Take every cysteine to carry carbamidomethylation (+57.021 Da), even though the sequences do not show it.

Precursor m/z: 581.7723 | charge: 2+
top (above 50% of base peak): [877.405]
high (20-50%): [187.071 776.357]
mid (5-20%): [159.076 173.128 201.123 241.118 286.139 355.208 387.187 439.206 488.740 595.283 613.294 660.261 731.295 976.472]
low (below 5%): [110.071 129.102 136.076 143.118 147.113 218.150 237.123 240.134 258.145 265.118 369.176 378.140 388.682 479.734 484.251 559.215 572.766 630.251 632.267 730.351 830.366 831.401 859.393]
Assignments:
| m/z | ion |
|---|---|
| 147.113 | y1 |
| 218.150 | y2 |
| 355.208 | y3 |
| 484.251 | y4 |
| 613.294 | y5 |
| 776.357 | y6 |
| 388.682 | y6^2 |
| 877.405 | y7 |
| 439.206 | y7^2 |
| 976.472 | y8 |
| 488.740 | y8^2 |
| 187.071 | b2 |
| 286.139 | b3 |
| 387.187 | b4 |
| 129.102 | y1-H2O |
| 201.123 | y2-NH3 |
| 595.283 | y5-H2O |
| 859.393 | y7-H2O |
| 479.734 | y8-H2O^2 |
| 369.176 | b4-H2O |
| 159.076 | a2 |
| 258.145 | a3 |
| 572.766 | precursor-H2O^2 |
| 237.123 | internal-TY-CO |
| 265.118 | internal-TY |
| 559.215 | internal-YT[Formyl]EH |
| 110.071 | imm. H |
| 136.076 | imm. Y |
First choice: DAVTYT[Formyl]EHAK
Confidence: good, 90%
Not ruled out: nothing close
PTMs: formylation on T6 | Calculated monoisotopic mass: 1161.5302 Da | Mass error: -0.1 ppm | Matched intensity: 88% | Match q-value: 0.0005 | Precursor neutral mass: 1161.530 Da

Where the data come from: The origin of the sample is Homo sapiens. Sample details: material: laser-microdissected glomeruli from FFPE kidney allograft biopsy. The peptides result from digestion with trypsin. Analysis was carried out on Orbitrap Fusion Lumos.